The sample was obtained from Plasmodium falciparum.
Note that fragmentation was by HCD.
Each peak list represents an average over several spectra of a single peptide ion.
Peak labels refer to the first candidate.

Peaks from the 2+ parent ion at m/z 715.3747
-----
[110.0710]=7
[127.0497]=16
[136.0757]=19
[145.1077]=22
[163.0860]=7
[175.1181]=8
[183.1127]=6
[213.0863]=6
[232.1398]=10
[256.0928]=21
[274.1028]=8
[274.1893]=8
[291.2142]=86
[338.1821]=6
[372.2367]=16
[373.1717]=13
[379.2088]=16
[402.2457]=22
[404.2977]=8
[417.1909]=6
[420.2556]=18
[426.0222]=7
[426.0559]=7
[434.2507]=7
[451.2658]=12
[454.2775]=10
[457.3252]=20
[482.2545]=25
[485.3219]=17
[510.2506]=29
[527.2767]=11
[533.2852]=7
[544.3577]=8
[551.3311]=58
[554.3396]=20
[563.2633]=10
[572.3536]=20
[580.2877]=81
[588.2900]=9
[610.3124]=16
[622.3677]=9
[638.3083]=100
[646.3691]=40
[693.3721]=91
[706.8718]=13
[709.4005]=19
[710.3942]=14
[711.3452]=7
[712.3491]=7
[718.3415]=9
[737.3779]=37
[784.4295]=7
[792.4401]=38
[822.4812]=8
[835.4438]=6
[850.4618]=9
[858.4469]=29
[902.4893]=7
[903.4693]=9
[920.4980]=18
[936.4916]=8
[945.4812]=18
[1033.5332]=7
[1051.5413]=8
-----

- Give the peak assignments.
  291.2142 y1 +K[iTRAQ4plex] | 420.2556 y2 +E | 580.2877 y3 +C[Carbamidomethyl] | 693.3721 y4 +L | 792.4401 y5 +V | 920.4980 y6 +Q | 1051.5413 y7 +M | 232.1398 b1 +[iTRAQ4plex]-S | 379.2088 b2 +F | 510.2506 b3 +M | 638.3083 b4 +Q | 737.3779 b5 +V | 850.4618 b6 +L | 274.1893 y1-17 | 402.2457 y2-18 | 563.2633 y3-17 | 338.1821 y4-18^2 | 902.4893 y6-18 | 903.4693 y6-17 | 1033.5332 y7-18 | 482.2545 a3 | 610.3124 a4 | 145.1077 tag ion

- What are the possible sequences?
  {"[iTRAQ4plex]-SFMQVLC[Carbamidomethyl]EK[iTRAQ4plex]": 0.99}

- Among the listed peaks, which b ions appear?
  b1, b2, b3, b4, b5 and b6.

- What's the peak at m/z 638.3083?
  Ion: b4. m/z: 638.3083. Corresponds to the first 4 residues (SFMQ), charge 1+.